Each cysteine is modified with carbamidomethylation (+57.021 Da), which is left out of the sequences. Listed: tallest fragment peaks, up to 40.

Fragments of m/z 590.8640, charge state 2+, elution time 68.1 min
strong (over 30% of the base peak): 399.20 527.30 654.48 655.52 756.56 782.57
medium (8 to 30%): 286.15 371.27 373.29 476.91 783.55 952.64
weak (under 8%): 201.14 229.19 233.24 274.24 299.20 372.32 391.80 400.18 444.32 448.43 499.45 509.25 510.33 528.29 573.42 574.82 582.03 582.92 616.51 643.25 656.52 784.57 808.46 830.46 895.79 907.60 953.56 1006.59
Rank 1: DLGLQPLAVVR [strong, 95%]
Theoretical neutral mass: 1179.6976 Da; Explained intensity: 84%; Cleavages seen: 8 of 10; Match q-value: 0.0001; Observed mass: 1179.713 Da; Residues whose order the peaks leave open: D1-L2, P6-L7
Ion assignments: 654.48 y6, 782.57 y7, 527.30 b5, 655.52 y6+i, 399.20 b4, 286.15 b3, 783.55 y7+i, 371.27 a4, 476.91 y9^2, 373.29 y3, 952.64 y9, 528.29 b5+i, 201.14 a2, 808.46 b8, 229.19 b2, 953.56 y9+i, 391.80 y7^2, 400.18 b4+i, 274.24 y2, 907.60 b9, 444.32 y4, 582.03 parent-H2O^2, 509.25 b5-H2O, 1006.59 b10, 448.43 y8^2

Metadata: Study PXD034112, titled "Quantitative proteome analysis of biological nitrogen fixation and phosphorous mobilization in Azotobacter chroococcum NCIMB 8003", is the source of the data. Recorded for this sample: organism: Azotobacter chroococcum; strain: NCIMB 8003; material: cells. The enzyme used for digestion was trypsin. Instrument and fragmentation method: Orbitrap Fusion, CID. Fragment masses are of low resolution, good to about 0.5 m/z.